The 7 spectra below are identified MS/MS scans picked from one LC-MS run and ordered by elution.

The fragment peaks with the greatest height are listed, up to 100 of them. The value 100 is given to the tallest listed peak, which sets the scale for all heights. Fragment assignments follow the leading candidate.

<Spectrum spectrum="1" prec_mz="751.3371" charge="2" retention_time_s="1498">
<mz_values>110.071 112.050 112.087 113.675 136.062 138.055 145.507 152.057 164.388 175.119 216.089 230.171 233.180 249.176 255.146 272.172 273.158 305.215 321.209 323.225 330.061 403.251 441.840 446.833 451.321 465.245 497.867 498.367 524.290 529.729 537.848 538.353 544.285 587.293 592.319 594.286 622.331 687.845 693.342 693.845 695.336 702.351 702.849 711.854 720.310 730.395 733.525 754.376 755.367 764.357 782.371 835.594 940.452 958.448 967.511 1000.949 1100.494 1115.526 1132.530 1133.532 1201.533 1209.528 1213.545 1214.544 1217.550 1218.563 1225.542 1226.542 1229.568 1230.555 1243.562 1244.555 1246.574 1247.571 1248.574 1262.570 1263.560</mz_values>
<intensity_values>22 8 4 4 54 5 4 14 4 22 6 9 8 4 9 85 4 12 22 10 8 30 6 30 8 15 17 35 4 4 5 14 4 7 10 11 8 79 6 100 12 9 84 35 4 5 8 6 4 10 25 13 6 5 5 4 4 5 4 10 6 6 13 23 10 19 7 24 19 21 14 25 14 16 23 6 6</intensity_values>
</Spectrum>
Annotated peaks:
272.172 y(2)
782.371 b(4)
175.119 y(1)
465.245 b(1)
305.215 cleaved tag
695.336 b(3)
594.286 b(2)
764.357 b(4)-H2O
255.146 y(2)-NH3
702.351 precursor-H3PO4(2+)
622.331 y(6)-H3PO4
754.376 a(4)
720.310 y(6)
1132.530 b(8)-H3PO4
112.087 R-NH3 immonium
Assignment: [+304.2071]-C[+57.0215]ETSPPSS[+79.9663]PR
ID confidence: 0.90
Also possible: [+304.2071]-C[+57.0215]ETSPPS[+79.9663]SPR, probability 0.05
The site of the modification is ambiguous.
Mods: a TMTpro tag on the N-terminus, carbamidomethylation on C1 and phosphorylation on S8

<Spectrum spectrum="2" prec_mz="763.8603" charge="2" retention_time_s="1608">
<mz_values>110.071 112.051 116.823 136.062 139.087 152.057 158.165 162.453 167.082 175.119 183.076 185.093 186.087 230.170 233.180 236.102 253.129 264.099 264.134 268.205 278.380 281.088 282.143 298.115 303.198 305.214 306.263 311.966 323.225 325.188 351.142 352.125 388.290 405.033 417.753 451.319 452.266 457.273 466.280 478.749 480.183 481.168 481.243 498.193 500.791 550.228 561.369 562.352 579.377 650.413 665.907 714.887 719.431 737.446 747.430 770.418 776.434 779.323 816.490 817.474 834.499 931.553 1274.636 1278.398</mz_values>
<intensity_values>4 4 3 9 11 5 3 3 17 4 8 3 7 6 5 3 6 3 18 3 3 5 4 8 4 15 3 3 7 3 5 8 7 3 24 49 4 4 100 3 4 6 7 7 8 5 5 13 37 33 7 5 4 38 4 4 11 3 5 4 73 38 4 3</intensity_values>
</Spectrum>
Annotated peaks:
466.280 y(6)(2+)
834.499 y(5)
451.319 y(1)
931.553 y(6)
737.446 y(4)
579.377 y(2)
650.413 y(3)
417.753 y(5)(2+)
264.134 internal PPS-H2O
167.082 internal PS-H2O
305.214 cleaved tag
562.352 y(2)-NH3
500.791 y(7)-H3PO4(2+)
183.076 b(2)-H2O
481.243 internal PPSAQ
186.087 internal AN
498.193 b(5)-H3PO4
816.490 y(5)-H2O
561.369 y(2)-H2O
282.143 internal PPS
719.431 y(4)-H2O
817.474 y(5)-NH3
457.273 y(6)-H2O(2+)
185.093 internal PS
Assignment: [+42.0106]-SANNS[+79.9663]PPSAQK[+304.2071]
ID confidence: 0.98
Mods: acetylation on the N-terminus, phosphorylation on S5 and a TMTpro tag on K11

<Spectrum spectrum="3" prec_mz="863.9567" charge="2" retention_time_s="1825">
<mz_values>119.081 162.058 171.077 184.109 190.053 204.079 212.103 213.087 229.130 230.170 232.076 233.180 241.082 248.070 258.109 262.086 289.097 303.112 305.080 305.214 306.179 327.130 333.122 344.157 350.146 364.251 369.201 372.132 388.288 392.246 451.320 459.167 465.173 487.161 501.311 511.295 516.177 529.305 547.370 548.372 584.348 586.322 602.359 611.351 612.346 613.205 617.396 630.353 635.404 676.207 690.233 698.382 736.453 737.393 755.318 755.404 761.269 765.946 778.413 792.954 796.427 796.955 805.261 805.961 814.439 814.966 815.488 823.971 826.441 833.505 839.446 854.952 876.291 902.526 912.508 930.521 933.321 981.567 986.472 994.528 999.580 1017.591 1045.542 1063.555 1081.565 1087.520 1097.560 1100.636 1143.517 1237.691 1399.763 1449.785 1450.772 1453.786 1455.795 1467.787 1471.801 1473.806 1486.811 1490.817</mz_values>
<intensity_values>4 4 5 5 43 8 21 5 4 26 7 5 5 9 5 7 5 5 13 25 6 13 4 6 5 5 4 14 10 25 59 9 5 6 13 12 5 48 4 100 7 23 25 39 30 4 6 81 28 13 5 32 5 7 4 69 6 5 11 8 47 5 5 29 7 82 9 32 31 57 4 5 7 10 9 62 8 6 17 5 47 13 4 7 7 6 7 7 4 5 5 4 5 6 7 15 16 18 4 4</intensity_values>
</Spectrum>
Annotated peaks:
548.372 y(2)
814.966 precursor-H3PO4(2+)
630.353 b(3)
451.320 y(1)
833.505 y(5)
529.305 b(2)
999.580 y(7)-H3PO4
796.427 b(5)-H3PO4
612.346 b(3)-H2O
635.404 y(3)
602.359 a(3)
392.246 b(1)
305.214 cleaved tag
501.311 a(2)
511.295 b(2)-H2O
902.526 y(6)-H3PO4
815.488 y(5)-H2O
1081.565 b(8)-H3PO4
1100.636 y(8)-H3PO4
1097.560 y(7)
617.396 y(3)-H2O
364.251 a(1)
1237.691 y(9)-H3PO4
994.528 b(7)-H3PO4
854.952 precursor-H2O(2+)
736.453 y(4)
Assignment: [+304.2071]-SHTPS[+79.9663]PTSPK[+304.2071]
ID confidence: 0.99
Mods: a TMTpro tag on the N-terminus, phosphorylation on S5 and a TMTpro tag on K10

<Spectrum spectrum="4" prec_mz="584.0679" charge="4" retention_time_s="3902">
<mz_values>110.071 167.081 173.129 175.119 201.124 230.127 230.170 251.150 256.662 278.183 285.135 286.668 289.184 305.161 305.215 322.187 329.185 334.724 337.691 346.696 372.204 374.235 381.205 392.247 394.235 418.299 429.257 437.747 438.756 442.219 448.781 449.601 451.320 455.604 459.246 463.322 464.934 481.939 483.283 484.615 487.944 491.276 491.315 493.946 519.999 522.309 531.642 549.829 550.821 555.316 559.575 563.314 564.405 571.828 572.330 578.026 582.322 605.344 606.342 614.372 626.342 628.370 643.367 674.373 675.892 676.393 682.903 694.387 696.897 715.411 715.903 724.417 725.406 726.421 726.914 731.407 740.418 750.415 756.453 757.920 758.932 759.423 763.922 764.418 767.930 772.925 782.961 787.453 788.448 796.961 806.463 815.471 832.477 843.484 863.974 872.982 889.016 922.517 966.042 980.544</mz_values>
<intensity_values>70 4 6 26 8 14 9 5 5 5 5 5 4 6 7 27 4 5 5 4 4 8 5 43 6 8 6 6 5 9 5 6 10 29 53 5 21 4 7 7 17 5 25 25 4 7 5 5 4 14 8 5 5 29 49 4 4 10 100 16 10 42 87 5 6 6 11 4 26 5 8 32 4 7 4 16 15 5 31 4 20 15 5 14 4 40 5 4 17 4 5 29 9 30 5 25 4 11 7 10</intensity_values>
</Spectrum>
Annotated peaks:
606.342 b(3)
643.367 y(5)
110.071 H immonium
459.246 y(3)
572.330 y(4)
392.247 b(1)
628.370 b(9)-H3PO4(2+)
724.417 y(12)(2+)
756.453 y(6)
843.484 y(7)
815.471 y(14)-H3PO4(2+)
571.828 b(8)-H3PO4(2+)
322.187 y(2)
696.897 b(10)-H3PO4(2+)
175.119 y(1)
872.982 y(15)-H3PO4(2+)
491.315 b(2)
758.932 y(13)-H3PO4(2+)
788.448 b(5)-H3PO4
740.418 b(11)-H3PO4(2+)
230.127 y(3)(2+)
922.517 y(16)-H3PO4(2+)
980.544 y(8)
626.342 y(5)-NH3
442.219 y(3)-NH3
832.477 b(13)-H3PO4(2+)
201.124 internal SL
715.903 y(12)-NH3(2+)
559.575 precursor-H3PO4(4+)
483.283 y(12)(3+)
305.215 cleaved tag
676.393 y(11)(2+) iso1
675.892 y(11)(2+)
173.129 internal SL-CO
305.161 y(2)-NH3
463.322 a(2)
286.668 y(4)(2+)
715.411 y(12)-H2O(2+)
285.135 internal HF
251.150 internal LH
796.961 b(12)-H3PO4(2+)
889.016 b(14)-H3PO4(2+)
Assignment: [+304.2071]-SVDIS[+79.9663]PTRLHSLALHFR
ID confidence: 0.90
Also possible: [+304.2071]-SVDISPT[+79.9663]RLHSLALHFR, probability 0.05
The site of the modification is ambiguous.
Mods: a TMTpro tag on the N-terminus and phosphorylation on S5

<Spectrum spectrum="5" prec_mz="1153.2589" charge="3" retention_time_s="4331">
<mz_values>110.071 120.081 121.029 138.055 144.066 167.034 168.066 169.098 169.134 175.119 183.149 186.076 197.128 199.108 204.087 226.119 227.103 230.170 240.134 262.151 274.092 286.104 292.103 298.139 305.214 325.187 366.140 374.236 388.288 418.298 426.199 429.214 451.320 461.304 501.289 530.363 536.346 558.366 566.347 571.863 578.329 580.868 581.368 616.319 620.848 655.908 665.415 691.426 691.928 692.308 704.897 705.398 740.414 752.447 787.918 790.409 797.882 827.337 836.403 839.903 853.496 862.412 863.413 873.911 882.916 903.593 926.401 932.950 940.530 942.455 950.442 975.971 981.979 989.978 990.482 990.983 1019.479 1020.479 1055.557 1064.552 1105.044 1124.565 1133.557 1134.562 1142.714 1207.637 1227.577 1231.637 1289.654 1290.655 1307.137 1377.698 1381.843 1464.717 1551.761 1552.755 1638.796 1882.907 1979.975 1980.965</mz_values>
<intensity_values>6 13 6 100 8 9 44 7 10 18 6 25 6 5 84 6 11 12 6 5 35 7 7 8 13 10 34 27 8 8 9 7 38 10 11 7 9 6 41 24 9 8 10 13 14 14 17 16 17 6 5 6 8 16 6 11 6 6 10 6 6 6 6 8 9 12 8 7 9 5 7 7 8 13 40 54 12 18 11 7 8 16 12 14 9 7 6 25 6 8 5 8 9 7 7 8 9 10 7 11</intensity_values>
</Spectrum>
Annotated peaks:
571.863 b(6)-H3PO4(2+)
1020.479 y(9)
175.119 y(1)
691.928 b(9)-H3PO4(2+) iso1
691.426 b(9)-H3PO4(2+)
620.848 b(6)(2+)
655.908 b(8)-H3PO4(2+)
1134.562 y(10) iso1
120.081 F immonium
989.978 y(19)(2+)
305.214 cleaved tag
1133.557 y(10)
903.593 b(3)-H3PO4
501.289 b(3)(2+)
536.346 b(5)-H3PO4(2+)
1381.843 b(9)-H3PO4
1142.714 b(6)-H3PO4
740.414 b(9)(2+)
1290.655 y(12) iso1
932.950 y(18)-NH3(2+)
863.413 y(7) iso1
705.398 b(8)(2+) iso1
862.412 y(7)
692.308 y(5)
1289.654 y(12)
704.897 b(8)(2+)
Assignment: [+304.2071]-S[+79.9663]PK[+304.2071]PAAPAAPPFSSSSGVLGTGLC[+57.0215]ELDR
ID confidence: 0.90
Mods: a TMTpro tag on the N-terminus, phosphorylation on S1, a TMTpro tag on K3 and carbamidomethylation on C24

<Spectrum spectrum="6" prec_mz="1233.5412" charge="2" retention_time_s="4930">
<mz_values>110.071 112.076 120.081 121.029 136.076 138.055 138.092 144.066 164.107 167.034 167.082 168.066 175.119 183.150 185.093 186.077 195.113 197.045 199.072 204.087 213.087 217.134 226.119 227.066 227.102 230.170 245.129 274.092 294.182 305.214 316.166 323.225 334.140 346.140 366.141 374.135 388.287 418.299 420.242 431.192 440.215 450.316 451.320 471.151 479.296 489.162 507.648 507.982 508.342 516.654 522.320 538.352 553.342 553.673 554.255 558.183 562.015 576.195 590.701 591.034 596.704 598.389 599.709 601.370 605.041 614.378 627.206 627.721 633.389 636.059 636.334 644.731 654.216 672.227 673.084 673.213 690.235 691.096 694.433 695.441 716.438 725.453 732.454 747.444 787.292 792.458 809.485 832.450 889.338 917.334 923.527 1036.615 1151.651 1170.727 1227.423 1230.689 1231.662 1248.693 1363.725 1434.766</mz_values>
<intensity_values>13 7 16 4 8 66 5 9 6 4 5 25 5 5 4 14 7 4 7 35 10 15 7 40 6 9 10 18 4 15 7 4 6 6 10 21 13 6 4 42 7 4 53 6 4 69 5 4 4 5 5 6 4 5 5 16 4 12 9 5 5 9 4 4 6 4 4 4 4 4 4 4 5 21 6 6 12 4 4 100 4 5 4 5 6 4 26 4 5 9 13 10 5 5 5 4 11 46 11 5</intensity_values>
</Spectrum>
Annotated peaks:
695.441 y(3)
489.162 b(4)-H3PO4
451.320 y(1)
1248.693 y(8)
431.192 internal PFAD
227.066 b(2)-H3PO4
809.485 y(4)
374.135 b(3)-H3PO4
120.081 F immonium
305.214 cleaved tag
217.134 internal PF-CO
923.527 y(5)
576.195 b(5)-H3PO4
690.235 b(6)-H3PO4
1363.725 y(9)
1231.662 y(8)-NH3
1036.615 y(6)
245.129 internal PF
213.087 internal DP
598.389 y(2)
316.166 internal PFA
440.215 internal PDLN
334.140 internal FAD
787.292 b(7)-H3PO4
554.255 internal PDLNN
1151.651 y(7)
1434.766 y(10)
1230.689 y(8)-H2O
185.093 internal DP-CO
792.458 y(4)-NH3
Assignment: [+42.0106]-S[+79.9663]DFDSNPFADPDLNNPFK[+304.2071]
ID confidence: 0.99
Mods: acetylation on the N-terminus, phosphorylation on S1 and a TMTpro tag on K18

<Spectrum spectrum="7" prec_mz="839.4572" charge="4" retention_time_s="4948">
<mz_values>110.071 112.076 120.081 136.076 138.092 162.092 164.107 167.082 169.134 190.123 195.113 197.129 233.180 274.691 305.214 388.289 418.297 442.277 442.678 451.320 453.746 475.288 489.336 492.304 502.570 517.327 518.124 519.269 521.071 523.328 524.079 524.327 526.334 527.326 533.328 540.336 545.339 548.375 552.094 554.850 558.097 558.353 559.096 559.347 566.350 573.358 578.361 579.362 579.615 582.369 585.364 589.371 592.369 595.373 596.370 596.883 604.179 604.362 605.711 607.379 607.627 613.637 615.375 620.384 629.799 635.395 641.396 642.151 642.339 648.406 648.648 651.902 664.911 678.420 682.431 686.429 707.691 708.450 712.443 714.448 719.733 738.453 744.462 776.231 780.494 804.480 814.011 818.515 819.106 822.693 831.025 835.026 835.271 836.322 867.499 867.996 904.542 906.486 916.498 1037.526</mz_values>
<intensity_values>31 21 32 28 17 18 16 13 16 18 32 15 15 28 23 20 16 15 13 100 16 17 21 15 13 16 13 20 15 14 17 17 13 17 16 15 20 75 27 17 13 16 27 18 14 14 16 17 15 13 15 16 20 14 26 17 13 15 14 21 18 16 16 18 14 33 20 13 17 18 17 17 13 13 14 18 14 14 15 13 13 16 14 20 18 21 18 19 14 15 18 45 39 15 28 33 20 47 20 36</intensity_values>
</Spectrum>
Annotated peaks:
451.320 y(1)
906.486 b(6)
1037.526 b(7)
867.996 y(10)-H3PO4(2+) iso1
120.081 F immonium
867.499 y(10)-H3PO4(2+)
305.214 cleaved tag
489.336 b(2)
904.542 y(5)
418.297 b(1)
604.362 b(3)
Assignment: [+304.2071]-IADTSNMLLFIPGC[+57.0215]K[+304.2071]T[+79.9663]PDQLK[+304.2071]
ID confidence: 0.90
Mods: a TMTpro tag on the N-terminus, carbamidomethylation on C14, a TMTpro tag on K15, phosphorylation on T16 and a TMTpro tag on K21

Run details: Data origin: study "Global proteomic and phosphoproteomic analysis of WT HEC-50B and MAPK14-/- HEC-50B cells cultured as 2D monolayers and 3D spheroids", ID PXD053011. The sample was obtained from Homo sapiens. Recorded for this sample: strain: HEC-50B; material: cells; time: 12 days culture; extract: phosphopeptides (Fe-NTA enrichment); mixed conditions: wild type and MAPK14 knockout, 2D monolayer and 3D spheroid; fraction: 4. Digestion of the proteins employed trypsin. Instrument = Orbitrap Exploris 480; fragmentation = HCD.